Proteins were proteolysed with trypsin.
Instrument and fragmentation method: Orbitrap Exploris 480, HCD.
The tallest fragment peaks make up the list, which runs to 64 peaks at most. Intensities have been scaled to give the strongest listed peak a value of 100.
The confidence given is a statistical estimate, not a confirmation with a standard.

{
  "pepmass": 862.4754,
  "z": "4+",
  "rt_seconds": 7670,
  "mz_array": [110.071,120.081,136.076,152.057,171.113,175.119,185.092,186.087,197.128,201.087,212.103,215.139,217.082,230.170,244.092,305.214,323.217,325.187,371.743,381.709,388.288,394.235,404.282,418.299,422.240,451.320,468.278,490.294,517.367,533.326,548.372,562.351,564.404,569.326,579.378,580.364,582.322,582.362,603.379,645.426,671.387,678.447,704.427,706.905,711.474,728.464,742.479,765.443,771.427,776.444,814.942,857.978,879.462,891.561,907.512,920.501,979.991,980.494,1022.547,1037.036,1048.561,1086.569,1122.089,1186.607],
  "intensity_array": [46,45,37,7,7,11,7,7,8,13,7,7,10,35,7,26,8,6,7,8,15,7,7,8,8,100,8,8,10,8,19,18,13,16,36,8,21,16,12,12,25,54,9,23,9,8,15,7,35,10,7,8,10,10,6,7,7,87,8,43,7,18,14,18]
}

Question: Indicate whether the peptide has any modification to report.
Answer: Yes, the following: a TMTpro tag on the N-terminus, a TMTpro tag on K6 and a TMTpro tag on K23.

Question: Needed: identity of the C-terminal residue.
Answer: The residue is lysine (K).

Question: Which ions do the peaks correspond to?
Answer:
y1 451.320
y2 579.378
y3 678.447
y5 891.561
b1 468.278
b2 582.322
b6^2 671.387
b7^2 706.905
b8^2 771.427
b9^2 814.942
b10^2 879.462
b12^2 980.494
b13^2 1037.036
b14^2 1086.569
b15^2 1122.089
b16^2 1186.607
y2-NH3 562.351
prec-H2O^4 857.978
int(VA) 171.113
int(AN) 186.087
int(AE) 201.087
int(NP) 212.103
int(ES) 217.082
Imm-Y 136.076
whole tag 305.214

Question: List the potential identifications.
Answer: [TMTpro]-YNPTEK[TMTpro]AESESDLVAEIANVVQK[TMTpro]
How sure: secure
Apparently also in the isolation window: [TMTpro]-TYPVQEYFLEDC[Carbamidomethyl]IQMTHFVPPPK[TMTpro], charge 4, m/z 862.70; its peaks: y2 548.372, b2 569.326, y3 645.426, y4 742.479, b4 765.443, b6 1022.547